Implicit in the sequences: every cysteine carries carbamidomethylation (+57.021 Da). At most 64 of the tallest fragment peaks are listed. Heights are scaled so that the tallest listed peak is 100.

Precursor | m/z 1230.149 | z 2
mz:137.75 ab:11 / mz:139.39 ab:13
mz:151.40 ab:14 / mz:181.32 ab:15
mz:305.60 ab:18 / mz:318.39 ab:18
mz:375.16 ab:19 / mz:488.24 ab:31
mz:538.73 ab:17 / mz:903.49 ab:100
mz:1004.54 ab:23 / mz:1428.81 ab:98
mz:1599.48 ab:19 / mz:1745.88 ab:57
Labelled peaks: y8 at 903.49, y13 at 1428.81, y16 at 1745.88, b5 at 488.24, y9 at 1004.54
Suggested sequence: LSTADILSDDPITLTPVFQSPTK [60%] / other [40%]

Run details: The study covers Spodoptera frugiperda and Trichoplusia ni. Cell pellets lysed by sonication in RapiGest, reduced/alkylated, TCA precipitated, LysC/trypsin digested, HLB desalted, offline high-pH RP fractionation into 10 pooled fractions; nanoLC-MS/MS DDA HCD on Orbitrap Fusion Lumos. Conditions of this sample: strain: High Five; material: cells; extract: tryptic peptides, high pH reversed-phase prefractionated; method: MaxQuant Andromeda peak list, HCD FTMS. Digestion protease: trypsin. Charge deconvolution was applied to those fragments whose charge was readable.